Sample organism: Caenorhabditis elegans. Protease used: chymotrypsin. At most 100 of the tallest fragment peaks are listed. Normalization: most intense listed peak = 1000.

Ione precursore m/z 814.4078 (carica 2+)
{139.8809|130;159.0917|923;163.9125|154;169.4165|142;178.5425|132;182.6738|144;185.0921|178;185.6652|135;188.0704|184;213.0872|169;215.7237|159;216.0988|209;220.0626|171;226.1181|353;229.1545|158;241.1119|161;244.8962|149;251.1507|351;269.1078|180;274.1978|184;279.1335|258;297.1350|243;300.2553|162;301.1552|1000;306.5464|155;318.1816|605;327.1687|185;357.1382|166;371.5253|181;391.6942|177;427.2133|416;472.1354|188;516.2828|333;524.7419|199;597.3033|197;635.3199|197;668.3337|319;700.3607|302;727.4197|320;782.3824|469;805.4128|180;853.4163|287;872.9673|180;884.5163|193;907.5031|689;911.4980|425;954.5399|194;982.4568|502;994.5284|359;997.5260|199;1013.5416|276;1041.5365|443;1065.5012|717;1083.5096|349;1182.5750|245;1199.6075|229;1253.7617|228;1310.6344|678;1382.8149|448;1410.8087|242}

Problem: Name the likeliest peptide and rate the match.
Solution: HLTGTSANAETVQWL (0.99)

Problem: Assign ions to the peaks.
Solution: imm. W = 159.0917, b2 = 251.1507, y2 = 318.1816, b8++ = 391.6942, b9++ = 427.2133, b6 = 597.3033, b7 = 668.3337, b8 = 782.3824, b9 = 853.4163, b10 = 982.4568, b11-H2O = 1065.5012, b11 = 1083.5096, b12 = 1182.5750, b13 = 1310.6344